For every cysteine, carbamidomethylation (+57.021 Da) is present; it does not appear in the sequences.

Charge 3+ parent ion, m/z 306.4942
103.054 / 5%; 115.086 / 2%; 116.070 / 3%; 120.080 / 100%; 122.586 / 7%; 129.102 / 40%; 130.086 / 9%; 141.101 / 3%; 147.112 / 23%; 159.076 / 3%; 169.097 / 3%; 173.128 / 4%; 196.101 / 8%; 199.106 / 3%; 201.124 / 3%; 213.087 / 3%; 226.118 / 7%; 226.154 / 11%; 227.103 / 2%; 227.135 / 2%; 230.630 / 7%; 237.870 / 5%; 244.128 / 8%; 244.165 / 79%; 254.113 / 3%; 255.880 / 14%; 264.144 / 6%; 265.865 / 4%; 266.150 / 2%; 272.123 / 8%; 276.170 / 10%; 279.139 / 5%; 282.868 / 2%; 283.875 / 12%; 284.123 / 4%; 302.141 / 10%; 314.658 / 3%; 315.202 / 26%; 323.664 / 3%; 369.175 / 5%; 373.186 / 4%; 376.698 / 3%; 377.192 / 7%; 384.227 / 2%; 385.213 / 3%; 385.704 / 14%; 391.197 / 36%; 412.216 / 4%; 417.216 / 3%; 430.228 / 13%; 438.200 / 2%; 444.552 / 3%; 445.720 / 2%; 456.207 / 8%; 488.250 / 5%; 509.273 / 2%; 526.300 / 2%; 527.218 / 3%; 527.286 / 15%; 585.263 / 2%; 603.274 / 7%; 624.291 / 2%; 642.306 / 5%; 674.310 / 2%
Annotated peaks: 147.11 [y1], 244.17 [y2], 122.59 [y2++], 315.20 [y3], 430.23 [y4], 527.29 [y5], 264.14 [y5++], 642.31 [y6], 385.70 [y7++], 276.17 [b2], 391.20 [b3], 196.10 [b3++], 488.25 [b4], 603.27 [b5], 302.14 [b5++], 674.31 [b6], 129.10 [y1-H2O], 130.09 [y1-NH3], 226.15 [y2-H2O], 227.14 [y2-NH3], 412.22 [y4-H2O], 624.29 [y6-H2O], 376.70 [y7-H2O++], 377.19 [y7-NH3++], 373.19 [b3-H2O], 585.26 [b5-H2O], 141.10 [int. AP-CO], 169.10 [int. AP], 213.09 [int. DP], 244.13 [int. KD], 284.12 [int. PN(+0.98)A], 456.21 [int. KDPN(+0.98)], 120.08 [imm(F)]
Putative peptide: FKDPN(+0.98)APK [99%]
Mods: deamidation on N5
Molecular formula: C42H64N10O13
Mass error: -5.1 ppm
Intensity explained: 79%

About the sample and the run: The origin of the sample is Homo sapiens. Digestion protease: trypsin. Fragmentation used: HCD.